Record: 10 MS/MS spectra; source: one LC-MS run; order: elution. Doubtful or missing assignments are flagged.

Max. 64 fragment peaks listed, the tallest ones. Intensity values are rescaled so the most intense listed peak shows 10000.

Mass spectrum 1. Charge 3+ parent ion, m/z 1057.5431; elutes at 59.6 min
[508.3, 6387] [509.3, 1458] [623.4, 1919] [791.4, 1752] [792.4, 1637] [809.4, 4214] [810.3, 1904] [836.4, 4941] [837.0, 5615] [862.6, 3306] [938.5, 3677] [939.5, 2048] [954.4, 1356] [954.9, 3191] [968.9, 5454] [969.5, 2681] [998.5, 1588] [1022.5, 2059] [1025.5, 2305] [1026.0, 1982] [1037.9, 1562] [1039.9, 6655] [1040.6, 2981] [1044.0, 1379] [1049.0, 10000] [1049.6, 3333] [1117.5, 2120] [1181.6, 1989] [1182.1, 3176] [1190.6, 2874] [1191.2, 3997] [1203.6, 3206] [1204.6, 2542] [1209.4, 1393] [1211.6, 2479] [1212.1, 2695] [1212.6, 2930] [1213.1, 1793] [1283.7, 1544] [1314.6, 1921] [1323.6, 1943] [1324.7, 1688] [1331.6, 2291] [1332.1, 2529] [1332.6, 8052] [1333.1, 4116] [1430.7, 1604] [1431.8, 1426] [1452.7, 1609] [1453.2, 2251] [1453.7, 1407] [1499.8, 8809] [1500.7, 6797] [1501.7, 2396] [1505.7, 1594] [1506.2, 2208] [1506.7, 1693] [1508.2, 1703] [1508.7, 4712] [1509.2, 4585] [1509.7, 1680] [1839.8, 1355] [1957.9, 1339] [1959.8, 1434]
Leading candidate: K(tmtpro)TQTVC(cam)NFTDGALVQHQEWDGK(tmtpro) (good, 85%) / (tmtpro)-KTQTVC(cam)NFTDGALVQHQEWDGK(tmtpro) (speculative, 15%)
The doubt is over which residue is modified.
Modifications: a TMTpro tag on K1, carbamidomethylation on C6 and a TMTpro tag on K22
Formula: C126[13C]14H218N34[15N]4O43S
Precursor error: -1.2 ppm
Bonds covered: 11 of 21
Protein's organism: Homo sapiens
Neutral mass: 3169.607 Da
Stretches of unproven order: K1-V5, N7-F8, T9-D10, G11-L13, H16-Q17, G21-K22
Fragment assignments under the best match: y2 = 508.3, y2 M+1 = 509.3, y3 = 623.4, y4-H2O = 791.4, y4 = 809.4, y4 M+1 = 810.3, y12++ = 836.4, b5 = 862.6, y5 = 938.5, y5 M+1 = 939.5, b6 = 1022.5, b16-H2O++ = 1044.0, y6-NH3 = 1049.6, b17++ = 1117.5, b18++ = 1182.1, y7 = 1203.6, b8 = 1283.7, y8-NH3 = 1314.6, b20-NH3++ or b20-H2O++ = 1323.6, y8 = 1331.6, b20++ = 1332.1, y9 = 1430.7, y9 M+1 = 1431.8, b10 = 1499.8, b10 M+1 = 1500.7

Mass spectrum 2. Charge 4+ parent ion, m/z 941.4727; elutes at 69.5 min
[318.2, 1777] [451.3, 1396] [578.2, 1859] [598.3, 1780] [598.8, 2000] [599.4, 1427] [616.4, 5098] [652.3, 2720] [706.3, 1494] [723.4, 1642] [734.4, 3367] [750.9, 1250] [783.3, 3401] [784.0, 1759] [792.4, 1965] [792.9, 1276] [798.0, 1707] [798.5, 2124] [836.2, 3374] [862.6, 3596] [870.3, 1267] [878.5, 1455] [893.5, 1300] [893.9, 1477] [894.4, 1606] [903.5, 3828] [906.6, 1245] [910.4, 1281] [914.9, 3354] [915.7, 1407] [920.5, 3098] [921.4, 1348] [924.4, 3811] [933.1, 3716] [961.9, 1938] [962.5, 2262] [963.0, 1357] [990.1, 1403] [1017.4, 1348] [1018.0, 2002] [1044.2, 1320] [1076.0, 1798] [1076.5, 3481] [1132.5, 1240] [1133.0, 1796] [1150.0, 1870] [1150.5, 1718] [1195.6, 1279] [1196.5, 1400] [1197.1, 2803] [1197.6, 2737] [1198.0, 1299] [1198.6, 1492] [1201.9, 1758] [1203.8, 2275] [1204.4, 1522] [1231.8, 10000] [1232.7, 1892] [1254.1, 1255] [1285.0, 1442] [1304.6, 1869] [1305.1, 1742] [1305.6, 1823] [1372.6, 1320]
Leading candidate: no reliable match
Neutral mass: 3761.862 Da

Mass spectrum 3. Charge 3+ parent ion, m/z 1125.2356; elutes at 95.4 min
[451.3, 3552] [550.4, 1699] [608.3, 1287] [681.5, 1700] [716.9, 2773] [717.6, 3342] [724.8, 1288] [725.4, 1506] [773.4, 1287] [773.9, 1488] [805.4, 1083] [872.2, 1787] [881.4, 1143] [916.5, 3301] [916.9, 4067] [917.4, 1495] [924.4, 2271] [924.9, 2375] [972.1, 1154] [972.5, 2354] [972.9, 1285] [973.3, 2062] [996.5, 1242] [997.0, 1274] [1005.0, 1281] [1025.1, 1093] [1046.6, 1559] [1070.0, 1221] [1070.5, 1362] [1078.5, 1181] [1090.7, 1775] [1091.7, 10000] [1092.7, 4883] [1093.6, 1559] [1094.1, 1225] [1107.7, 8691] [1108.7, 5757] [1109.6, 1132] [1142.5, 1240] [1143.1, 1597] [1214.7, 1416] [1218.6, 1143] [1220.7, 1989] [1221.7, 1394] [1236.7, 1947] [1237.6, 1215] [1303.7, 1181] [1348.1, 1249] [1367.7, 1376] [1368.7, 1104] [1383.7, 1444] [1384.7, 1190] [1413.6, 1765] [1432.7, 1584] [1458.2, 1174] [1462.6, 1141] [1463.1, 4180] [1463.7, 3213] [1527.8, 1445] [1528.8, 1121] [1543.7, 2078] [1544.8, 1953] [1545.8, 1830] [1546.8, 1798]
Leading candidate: (tmtpro)-AYHEQLTVAEITNAC(cam)FEPANQ(deam)MVK(tmtpro) (tentative, 40%) / (tmtpro)-AYHEQLTVAEITNAC(cam)FEPAN(deam)QMVK(tmtpro) (speculative, 30%) / (tmtpro)-AYHEQLTVAEITN(deam)AC(cam)FEPANQMVK(tmtpro) (speculative, 10%) / (tmtpro)-AYHEQ(deam)LTVAEITNAC(cam)FEPANQMVK(tmtpro) (speculative, 5%)
The doubt is over which residue is modified.
Protein's organism: Homo sapiens
Neutral mass: 3372.685 Da
Fragment assignments under the best match: y1 = 451.3, y2 = 550.4, y3 = 681.5, b4 = 805.4, b5-NH3 = 916.5, y5 = 924.4, b6 = 1046.6, y7 = 1092.7, y7 M+1 = 1093.6, y8 = 1221.7, y9 = 1368.7, y10 = 1528.8

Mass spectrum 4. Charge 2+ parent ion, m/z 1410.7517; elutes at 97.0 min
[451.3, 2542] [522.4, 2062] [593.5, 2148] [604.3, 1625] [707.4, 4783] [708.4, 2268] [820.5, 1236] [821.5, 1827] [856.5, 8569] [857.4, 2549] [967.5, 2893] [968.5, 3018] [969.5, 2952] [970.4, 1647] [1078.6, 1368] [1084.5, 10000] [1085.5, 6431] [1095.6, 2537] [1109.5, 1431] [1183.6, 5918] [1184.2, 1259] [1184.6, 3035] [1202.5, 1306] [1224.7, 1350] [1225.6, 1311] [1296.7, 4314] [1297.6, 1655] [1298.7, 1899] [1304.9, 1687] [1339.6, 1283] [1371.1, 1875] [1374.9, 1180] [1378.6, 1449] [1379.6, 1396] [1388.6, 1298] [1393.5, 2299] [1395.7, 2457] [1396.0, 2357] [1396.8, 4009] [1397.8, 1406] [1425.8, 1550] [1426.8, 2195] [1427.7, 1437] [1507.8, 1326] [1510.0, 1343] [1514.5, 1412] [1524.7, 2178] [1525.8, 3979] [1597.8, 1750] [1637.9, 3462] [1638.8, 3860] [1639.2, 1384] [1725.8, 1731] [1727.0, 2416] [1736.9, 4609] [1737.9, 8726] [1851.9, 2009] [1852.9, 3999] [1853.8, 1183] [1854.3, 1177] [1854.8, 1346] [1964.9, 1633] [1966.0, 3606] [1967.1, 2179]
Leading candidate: (tmtpro)-LGEHN(deam)IDVLEGNEQFINAAK(tmtpro) (good, 95%)
Modifications: a TMTpro tag on the N-terminus, deamidation on N5 and a TMTpro tag on K20
Formula: C112[13C]14H200N28[15N]4O40
Precursor error: -2.2 ppm
Bonds covered: 15 of 19
Protein's organism: Sus scrofa
Neutral mass: 2819.489 Da
Stretches of unproven order: L1-E3, H4-N5, G11-N12
Fragment assignments: y1 = 451.3, y2 = 522.4, y3 = 593.5, b3 = 604.3, y4 = 707.4, y4 M+1 = 708.4, y5 = 820.5, b5 = 856.5, b5 M+1 = 857.4, y6 = 967.5, b6 = 969.5, b6 M+1 = 970.4, y7-NH3 = 1078.6, b7 = 1084.5, b7 M+1 = 1085.5, y7 = 1095.6, y17++ = 1109.5, b8 = 1183.6, y8 = 1224.7, y8 M+1 = 1225.6, b9 = 1296.7, b9 M+1 = 1297.6, y10 = 1395.7, b10 = 1425.8, y11-NH3 = 1507.8, y11 = 1524.7, y12 = 1637.9, y12 M+1 = 1638.8, b13 = 1725.8, y13 = 1736.9, y14 = 1851.9, y15 = 1964.9

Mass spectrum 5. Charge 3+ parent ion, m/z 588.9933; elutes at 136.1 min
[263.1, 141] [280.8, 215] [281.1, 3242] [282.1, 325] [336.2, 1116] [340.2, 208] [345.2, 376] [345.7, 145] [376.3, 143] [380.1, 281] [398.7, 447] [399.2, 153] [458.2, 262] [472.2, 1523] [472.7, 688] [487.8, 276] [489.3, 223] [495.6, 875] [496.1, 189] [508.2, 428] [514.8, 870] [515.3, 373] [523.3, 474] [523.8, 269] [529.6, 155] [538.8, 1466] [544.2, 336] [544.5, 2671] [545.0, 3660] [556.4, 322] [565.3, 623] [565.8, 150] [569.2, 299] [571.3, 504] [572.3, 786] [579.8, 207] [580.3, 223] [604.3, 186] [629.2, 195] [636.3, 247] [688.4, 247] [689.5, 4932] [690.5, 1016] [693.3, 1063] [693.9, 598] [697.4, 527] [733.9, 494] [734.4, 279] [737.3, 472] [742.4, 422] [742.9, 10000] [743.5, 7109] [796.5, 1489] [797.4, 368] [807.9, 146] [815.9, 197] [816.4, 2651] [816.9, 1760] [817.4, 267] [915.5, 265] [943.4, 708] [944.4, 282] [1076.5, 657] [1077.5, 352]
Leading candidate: (tmtpro)-ALTVPELTQQVFD (good, 90%)
Modifications: a TMTpro tag on the N-terminus
Formula: C74[13C]7H130N16[15N]2O25
Precursor error: -2.8 ppm
Bonds covered: 10 of 12
Protein's organism: Homo sapiens
Neutral mass: 1763.958 Da
Stretches of unproven order: T3-V4, P5-E6
Fragment assignments: y2 = 281.1, b1 = 376.3, y3 = 380.1, b2 = 489.3, y4 = 508.2, b7++ = 514.8, b8++ = 565.3, b3-H2O = 572.3, y5 = 636.3, b4 = 689.5, b4 M+1 = 690.5, b10++ = 693.3, y6 = 737.3, b11++ = 742.9, b12++ = 816.4, b6 = 915.5, y9 = 1076.5, y9 M+1 = 1077.5

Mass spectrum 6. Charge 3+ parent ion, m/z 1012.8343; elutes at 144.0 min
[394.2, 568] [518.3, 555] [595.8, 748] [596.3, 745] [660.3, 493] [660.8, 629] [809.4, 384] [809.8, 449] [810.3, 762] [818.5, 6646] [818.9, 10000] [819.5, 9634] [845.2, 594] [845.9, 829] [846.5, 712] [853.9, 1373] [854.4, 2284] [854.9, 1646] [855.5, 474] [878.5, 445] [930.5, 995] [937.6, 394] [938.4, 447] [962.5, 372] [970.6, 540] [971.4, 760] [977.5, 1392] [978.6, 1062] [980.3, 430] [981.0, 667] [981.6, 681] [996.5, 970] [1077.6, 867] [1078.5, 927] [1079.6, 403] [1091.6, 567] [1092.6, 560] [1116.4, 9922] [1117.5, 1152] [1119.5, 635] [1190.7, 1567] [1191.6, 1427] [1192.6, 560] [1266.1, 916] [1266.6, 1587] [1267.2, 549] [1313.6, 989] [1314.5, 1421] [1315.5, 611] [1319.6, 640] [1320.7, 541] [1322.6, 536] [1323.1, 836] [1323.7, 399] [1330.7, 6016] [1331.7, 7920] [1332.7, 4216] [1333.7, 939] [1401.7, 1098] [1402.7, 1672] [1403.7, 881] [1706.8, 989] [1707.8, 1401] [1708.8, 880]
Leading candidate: (tmtpro)-NVSTGDVNVEMNAAPGVDLTQLLNNM(ox) (good, 90%)
Modifications: a TMTpro tag on the N-terminus and oxidation on M26
Formula: C120[13C]7H211N33[15N]2O46S2
Precursor error: -1.8 ppm
Bonds covered: 12 of 25
Protein's organism: Homo sapiens
Neutral mass: 3035.481 Da
Stretches of unproven order: N1-V2, S3-D6, M11-A13, P15-V17, L19-L22, N24-M26
Fragment assignments: y3 = 394.2, b2 = 518.3, b9++ = 595.8, b13-H2O++ = 809.4, b13++ = 818.5, b14++ = 853.9, b6 = 878.5, y8 = 962.5, b7 = 977.5, b7 M+1 = 978.6, y9 = 1077.6, b8 = 1091.6, b9 = 1190.7, b9 M+1 = 1191.6, b22++ = 1266.1, y12-NH3 or b23-H2O++ = 1313.6, b10 = 1319.6, b10 M+1 = 1320.7, y12 = 1330.7, y13 = 1401.7, b14 = 1706.8

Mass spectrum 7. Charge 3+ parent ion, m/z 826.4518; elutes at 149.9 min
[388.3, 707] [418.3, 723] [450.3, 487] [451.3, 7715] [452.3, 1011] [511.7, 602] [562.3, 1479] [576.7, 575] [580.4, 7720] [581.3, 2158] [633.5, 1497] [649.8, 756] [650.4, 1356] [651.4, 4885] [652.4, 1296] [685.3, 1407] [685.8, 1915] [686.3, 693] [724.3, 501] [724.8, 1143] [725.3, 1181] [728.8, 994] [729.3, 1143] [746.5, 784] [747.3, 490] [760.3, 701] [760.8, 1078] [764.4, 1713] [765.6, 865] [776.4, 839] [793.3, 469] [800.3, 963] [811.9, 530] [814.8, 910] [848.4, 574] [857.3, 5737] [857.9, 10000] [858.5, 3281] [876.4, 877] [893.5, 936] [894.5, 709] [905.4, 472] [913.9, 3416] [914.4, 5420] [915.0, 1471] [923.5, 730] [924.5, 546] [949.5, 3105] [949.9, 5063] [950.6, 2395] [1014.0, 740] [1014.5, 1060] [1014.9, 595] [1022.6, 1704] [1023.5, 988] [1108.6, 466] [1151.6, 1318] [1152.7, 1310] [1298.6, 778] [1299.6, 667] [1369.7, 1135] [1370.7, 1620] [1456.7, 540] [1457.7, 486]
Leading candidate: (tmtpro)-ITGEAFVQ(deam)FASQELAEK(tmtpro) (good, 95%)
Modifications: a TMTpro tag on the N-terminus, deamidation on Q8 and a TMTpro tag on K17
Formula: C100[13C]14H179N21[15N]4O35
Precursor error: -0.4 ppm
Bonds covered: 13 of 16
Protein's organism: Homo sapiens
Neutral mass: 2476.334 Da
Stretches of unproven order: T2-A5
Fragment assignments: b1 = 418.3, y1 = 451.3, y1 M+1 = 452.3, y2-H2O = 562.3, y2 = 580.4, y2 M+1 = 581.3, y3-H2O = 633.5, b9++ = 649.8, y3 = 651.4, y3 M+1 = 652.4, b10++ = 685.8, b11++ = 729.3, y4-H2O = 746.5, y4-H2O M+1 = 747.3, y4 = 764.4, y4 M+1 = 765.6, b5 = 776.4, b13-H2O++ = 848.4, b13++ = 857.9, y5 = 893.5, b14++ = 914.4, b6 = 923.5, b6 M+1 = 924.5, b15++ = 949.9, b16++ = 1014.5, b7 = 1022.6, b7 M+1 = 1023.5, y7 = 1108.6, b8 = 1151.6, b9 = 1298.6, b9 M+1 = 1299.6, b10 = 1369.7, b11 = 1456.7, b11 M+1 = 1457.7

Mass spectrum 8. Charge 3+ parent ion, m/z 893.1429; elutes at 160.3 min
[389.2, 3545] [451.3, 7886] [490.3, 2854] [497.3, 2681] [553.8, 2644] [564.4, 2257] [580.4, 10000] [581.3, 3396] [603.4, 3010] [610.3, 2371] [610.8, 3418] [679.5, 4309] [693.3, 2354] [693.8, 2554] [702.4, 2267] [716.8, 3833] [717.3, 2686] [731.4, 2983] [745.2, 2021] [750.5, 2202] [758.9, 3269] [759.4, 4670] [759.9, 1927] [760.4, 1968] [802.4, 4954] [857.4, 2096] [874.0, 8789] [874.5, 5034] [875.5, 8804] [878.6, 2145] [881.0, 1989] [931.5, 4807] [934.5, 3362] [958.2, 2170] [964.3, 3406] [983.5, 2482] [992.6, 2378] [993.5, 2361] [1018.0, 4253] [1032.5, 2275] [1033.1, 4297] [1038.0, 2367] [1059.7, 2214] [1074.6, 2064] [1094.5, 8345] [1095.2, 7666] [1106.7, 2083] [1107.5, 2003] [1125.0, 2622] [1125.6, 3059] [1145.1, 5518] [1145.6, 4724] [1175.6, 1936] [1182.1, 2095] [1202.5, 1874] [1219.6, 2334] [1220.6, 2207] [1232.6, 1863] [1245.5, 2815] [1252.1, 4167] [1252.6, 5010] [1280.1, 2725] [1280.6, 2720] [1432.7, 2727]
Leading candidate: (tmtpro)-QLQM(ox)IQEQISNLEAQITDVR (good, 90%)
Modifications: a TMTpro tag on the N-terminus and oxidation on M4
Formula: C107[13C]7H194N30[15N]2O39S
Precursor error: -0.3 ppm
Bonds covered: 10 of 19
Protein's organism: Homo sapiens
Neutral mass: 2676.407 Da
Stretches of unproven order: Q1-I5, Q6-I9, S10-L12
Fragment assignments: y3 = 389.2, y4 = 490.3, y5 = 603.4, y6 = 731.4, y7 = 802.4, b12++ = 874.0, y8 = 931.5, b5 = 934.5, b15++ = 1038.0, b16++ = 1094.5, b17++ = 1145.1, b18++ = 1202.5, y11 = 1245.5, b19++ = 1252.6, b9 = 1432.7

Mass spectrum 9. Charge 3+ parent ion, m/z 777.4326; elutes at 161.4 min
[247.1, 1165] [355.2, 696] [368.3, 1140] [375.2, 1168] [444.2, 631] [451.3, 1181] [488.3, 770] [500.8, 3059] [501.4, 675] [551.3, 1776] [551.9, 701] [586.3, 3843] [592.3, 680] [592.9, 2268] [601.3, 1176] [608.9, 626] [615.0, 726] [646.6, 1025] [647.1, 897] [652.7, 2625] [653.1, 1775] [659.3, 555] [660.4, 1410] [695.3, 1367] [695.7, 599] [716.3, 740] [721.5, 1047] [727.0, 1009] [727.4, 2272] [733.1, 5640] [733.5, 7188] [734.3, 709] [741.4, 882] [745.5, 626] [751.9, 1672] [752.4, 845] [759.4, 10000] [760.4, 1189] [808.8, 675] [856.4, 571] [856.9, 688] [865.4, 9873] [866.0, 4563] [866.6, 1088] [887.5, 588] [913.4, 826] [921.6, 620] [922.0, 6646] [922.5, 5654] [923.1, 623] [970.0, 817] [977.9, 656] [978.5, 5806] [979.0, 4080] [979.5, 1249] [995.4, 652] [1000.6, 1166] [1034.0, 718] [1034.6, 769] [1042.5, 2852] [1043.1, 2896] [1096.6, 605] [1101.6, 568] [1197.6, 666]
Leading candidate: (tmtpro)-NQILNLTTDNANILLQID (good, 90%)
Modifications: a TMTpro tag on the N-terminus
Formula: C95[13C]7H173N25[15N]2O34
Precursor error: -2.3 ppm
Bonds covered: 11 of 17
Protein's organism: Homo sapiens
Neutral mass: 2329.276 Da
Stretches of unproven order: N1-I3, L4-N5, T8-D9, N12-I13, I17-D18
Fragment assignments: y2 = 247.1, y3 = 375.2, y4 = 488.3, b6++ = 500.8, y5 = 601.3, b9++ = 659.3, b3 = 660.4, b10++ = 716.3, a4 = 745.5, b11++ = 751.9, b13++ = 865.4, b5 = 887.5, b14++ = 922.0, b15++ = 978.5, b6 = 1000.6, b16++ = 1043.1, b7 = 1101.6

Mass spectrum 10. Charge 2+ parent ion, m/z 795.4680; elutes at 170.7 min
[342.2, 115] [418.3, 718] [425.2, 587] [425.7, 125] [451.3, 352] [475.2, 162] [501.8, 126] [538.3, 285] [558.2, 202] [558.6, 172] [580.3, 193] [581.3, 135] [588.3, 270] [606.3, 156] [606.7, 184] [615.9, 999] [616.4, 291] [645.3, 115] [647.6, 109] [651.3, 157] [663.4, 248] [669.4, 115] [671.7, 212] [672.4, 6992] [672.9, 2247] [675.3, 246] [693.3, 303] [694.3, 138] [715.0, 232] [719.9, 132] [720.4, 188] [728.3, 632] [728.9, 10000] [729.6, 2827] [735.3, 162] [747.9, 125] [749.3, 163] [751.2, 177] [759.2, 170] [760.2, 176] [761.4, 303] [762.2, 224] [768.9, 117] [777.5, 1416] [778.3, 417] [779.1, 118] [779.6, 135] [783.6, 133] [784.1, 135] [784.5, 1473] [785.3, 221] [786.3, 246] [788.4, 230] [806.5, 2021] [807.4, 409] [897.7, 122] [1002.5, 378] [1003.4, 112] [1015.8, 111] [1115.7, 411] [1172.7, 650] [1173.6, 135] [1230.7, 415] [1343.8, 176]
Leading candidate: (tmtpro)-ISTSLPVLDLID (good, 90%)
Modifications: a TMTpro tag on the N-terminus
Formula: C66[13C]7H125N13[15N]2O23
Precursor error: -2.1 ppm
Bonds covered: 6 of 11
Neutral mass: 1588.921 Da
Stretches of unproven order: S2-S4, P6-V7, L10-D12
Fragment assignments: b1 = 418.3, b4-H2O = 675.3, b4 = 693.3, b4 M+1 = 694.3, y7 = 784.5, y7 M+1 = 785.3, b5-H2O = 788.4, b5 = 806.5, b5 M+1 = 807.4, b7 = 1002.5, b7 M+1 = 1003.4, b8 = 1115.7, y11 = 1172.7, y11 M+1 = 1173.6, b9 = 1230.7

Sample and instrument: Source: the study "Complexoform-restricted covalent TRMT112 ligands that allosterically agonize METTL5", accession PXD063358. Derived from Homo sapiens. The sample: strain: Ramos; material: cells; extract: streptavidin enrichment of probe-labelled proteins (protein-directed ABPP); method: TMT multiplex, MS3, Orbitrap; multiplexed conditions: DMSO or competitors FWG-1A, FWG-1B, FWG-2A, FWG-2B (50 µM, 3 h) followed by alkyne probes FWG-3A, FWG-3B, FWG-4A, FWG-4B (10 µM, 1 h); fraction: 07. Proteolytic enzyme: trypsin. Fragmentation technique: CID. Fragments were measured at unit resolution, so match them within 0.5 m/z.